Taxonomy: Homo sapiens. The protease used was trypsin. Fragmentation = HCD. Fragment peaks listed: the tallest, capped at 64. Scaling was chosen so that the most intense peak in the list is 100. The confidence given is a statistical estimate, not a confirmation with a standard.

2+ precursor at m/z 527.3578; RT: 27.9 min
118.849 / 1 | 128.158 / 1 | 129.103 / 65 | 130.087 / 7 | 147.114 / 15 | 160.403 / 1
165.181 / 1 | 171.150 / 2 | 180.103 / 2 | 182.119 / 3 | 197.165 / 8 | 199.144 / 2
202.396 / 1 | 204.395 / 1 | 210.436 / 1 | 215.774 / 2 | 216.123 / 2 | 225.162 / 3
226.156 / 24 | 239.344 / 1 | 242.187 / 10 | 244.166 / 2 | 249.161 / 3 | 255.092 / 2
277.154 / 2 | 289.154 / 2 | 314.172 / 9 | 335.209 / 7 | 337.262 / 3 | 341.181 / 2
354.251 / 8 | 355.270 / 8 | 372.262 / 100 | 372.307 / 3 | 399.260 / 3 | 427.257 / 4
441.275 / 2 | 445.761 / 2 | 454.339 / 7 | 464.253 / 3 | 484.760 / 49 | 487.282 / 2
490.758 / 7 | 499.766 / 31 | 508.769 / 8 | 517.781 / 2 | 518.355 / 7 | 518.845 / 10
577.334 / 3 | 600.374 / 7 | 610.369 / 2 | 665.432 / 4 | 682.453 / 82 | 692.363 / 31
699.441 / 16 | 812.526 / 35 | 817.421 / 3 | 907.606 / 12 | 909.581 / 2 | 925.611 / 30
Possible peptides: {"KLIVLDPKK": 0.99}
PTMs: none
Elemental formula: C50H92N12O12
Calculated monoisotopic mass: 1052.6958 Da
Explained intensity: 68%
Cleavages seen: 6 of 8
Protein: Calcium/calmodulin-dependent protein kinase type IV (CAMK4, Q16566)
Fragment ions:
147.114	y1
372.262	y3
600.374	y5
699.441	y6
812.526	y7
925.611	y8
242.187	b2
355.270	b3
454.339	b4
682.453	b6
907.606	b8
129.103	y1-H2O
130.087	y1-NH3
354.251	y3-H2O
225.162	b2-NH3
337.262	b3-H2O
665.432	b6-NH3
518.355	prec-H2O^2
518.845	prec-NH3^2
226.156	int(PK)
341.181	int(DPK)
441.275	int(IVLD)